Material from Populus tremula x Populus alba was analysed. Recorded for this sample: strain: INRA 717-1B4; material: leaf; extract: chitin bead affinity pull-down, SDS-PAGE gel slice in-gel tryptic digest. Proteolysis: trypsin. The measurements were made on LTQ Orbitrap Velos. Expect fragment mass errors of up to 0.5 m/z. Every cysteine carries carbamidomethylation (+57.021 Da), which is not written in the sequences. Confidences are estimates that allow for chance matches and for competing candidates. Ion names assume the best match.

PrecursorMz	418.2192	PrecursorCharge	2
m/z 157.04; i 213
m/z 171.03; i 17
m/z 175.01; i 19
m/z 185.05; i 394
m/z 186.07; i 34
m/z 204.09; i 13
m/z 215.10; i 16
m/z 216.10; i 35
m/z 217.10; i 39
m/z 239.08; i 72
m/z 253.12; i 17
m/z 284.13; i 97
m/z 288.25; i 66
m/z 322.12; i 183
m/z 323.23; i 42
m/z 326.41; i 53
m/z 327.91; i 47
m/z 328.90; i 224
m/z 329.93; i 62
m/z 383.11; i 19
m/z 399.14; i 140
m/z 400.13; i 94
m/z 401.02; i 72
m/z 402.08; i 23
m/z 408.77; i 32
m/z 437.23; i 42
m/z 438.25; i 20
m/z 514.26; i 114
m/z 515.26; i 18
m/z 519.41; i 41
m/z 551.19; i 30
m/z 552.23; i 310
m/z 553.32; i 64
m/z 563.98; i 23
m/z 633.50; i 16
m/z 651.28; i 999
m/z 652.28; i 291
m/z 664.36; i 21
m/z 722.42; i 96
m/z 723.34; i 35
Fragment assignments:
mz,ion
322.12,y2 +FR
437.23,y3 +S(fo)
552.23,y4 +D
722.42,y6 +GL
284.13,b3 +IGL
399.14,b4 +D
514.26,b5 +S(fo)
157.04,y1-H2O
515.26,b5 iso1
553.32,y4 iso1
723.34,y6 iso1
Candidates: {"IGLDS(fo)FR": "90%"}
Mods: formylation on S5
Calculated mass: 834.4236 Da
Share of listed intensity explained: 32%
Backbone bonds with an ion: 4 of 6
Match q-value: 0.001
Residues whose order the peaks leave open: G2-L3, F6-R7